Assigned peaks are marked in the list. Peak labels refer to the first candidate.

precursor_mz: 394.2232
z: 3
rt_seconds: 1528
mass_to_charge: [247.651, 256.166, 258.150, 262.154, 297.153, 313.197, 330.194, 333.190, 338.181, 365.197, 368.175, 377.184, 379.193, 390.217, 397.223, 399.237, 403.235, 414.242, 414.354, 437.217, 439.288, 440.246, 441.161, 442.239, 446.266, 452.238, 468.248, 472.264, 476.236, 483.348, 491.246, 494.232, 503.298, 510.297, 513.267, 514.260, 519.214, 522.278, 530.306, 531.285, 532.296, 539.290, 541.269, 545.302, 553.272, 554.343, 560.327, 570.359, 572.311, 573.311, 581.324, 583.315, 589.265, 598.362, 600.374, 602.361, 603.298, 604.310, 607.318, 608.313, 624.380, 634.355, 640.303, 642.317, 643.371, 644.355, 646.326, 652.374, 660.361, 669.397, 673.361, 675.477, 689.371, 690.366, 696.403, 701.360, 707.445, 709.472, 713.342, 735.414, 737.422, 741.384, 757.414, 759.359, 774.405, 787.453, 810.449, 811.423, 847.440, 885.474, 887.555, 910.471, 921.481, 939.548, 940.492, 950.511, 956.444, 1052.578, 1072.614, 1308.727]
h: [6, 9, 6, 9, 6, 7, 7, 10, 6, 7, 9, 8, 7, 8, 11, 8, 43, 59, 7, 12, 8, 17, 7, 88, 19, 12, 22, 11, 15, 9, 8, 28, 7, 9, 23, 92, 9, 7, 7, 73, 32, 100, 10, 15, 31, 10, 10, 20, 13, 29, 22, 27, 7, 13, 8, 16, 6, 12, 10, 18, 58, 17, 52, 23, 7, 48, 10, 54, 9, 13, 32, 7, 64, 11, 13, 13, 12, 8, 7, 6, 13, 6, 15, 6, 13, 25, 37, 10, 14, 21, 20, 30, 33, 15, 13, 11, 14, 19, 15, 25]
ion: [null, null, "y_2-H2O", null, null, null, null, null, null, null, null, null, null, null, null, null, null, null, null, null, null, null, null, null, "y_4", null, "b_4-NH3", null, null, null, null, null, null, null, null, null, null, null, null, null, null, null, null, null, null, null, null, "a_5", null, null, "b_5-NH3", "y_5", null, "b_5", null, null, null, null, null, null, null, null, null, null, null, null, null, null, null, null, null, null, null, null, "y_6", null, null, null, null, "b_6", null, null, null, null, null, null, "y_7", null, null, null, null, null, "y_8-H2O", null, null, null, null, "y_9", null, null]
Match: KIENIHIGEK - 90%
Elemental formula: C52H89N15O16
Theoretical neutral mass: 1179.6612 Da
Intensity explained: 12%
Cleavages seen: 5 of 9
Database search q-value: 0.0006
Stretches of unproven order: I2-E3, I7-K10

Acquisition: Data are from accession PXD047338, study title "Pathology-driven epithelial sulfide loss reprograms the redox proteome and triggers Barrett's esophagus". Organism: Homo sapiens. Experimental condition: material: esophageal biopsy. The peptides come from proteins digested with trypsin. MS/MS acquired on timsTOF Pro 2.